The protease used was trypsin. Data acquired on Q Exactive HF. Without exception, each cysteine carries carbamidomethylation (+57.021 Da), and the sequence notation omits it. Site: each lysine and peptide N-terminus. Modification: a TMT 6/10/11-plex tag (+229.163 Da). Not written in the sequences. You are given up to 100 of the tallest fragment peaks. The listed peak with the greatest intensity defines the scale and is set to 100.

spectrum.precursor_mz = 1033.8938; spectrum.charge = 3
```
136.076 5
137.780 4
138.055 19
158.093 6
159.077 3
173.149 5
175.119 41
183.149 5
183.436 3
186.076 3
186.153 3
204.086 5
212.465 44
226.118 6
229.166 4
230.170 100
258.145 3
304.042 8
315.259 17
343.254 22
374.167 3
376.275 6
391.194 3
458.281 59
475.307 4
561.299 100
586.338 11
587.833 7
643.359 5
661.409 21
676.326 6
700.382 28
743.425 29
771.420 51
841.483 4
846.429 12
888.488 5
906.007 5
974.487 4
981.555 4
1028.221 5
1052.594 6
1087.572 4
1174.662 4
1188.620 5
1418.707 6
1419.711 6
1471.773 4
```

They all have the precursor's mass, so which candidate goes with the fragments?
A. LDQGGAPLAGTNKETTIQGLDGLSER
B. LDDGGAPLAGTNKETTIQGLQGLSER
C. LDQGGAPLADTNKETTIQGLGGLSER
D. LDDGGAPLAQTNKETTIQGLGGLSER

Final answer: A, LDQGGAPLAGTNKETTIQGLDGLSER.

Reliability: confident
What each peak is: 230.170 -> tag ion | 561.299 -> y5 | 458.281 -> b2 | 771.420 -> b6 | 175.119 -> y1 | 743.425 -> a6 | 700.382 -> b5 | 343.254 -> b1 | 315.259 -> a1 | 846.429 -> y8 | 586.338 -> b3 | 226.118 -> internal-GAP | 1052.594 -> b9 | 1419.711 -> y13 iso1 | 1418.707 -> y13 | 158.093 -> y1-NH3 | 676.326 -> y6 | 888.488 -> y14++ | 1028.221 -> precursor-NH3+++ | 1188.620 -> y11 | 906.007 -> b14++ | 643.359 -> b4 | 1087.572 -> y10 | 841.483 -> b13++ | 981.555 -> b8 | 974.487 -> y9 | 374.167 -> y3-NH3 | 391.194 -> y3 | 159.077 -> internal-GT | 258.145 -> internal-GLS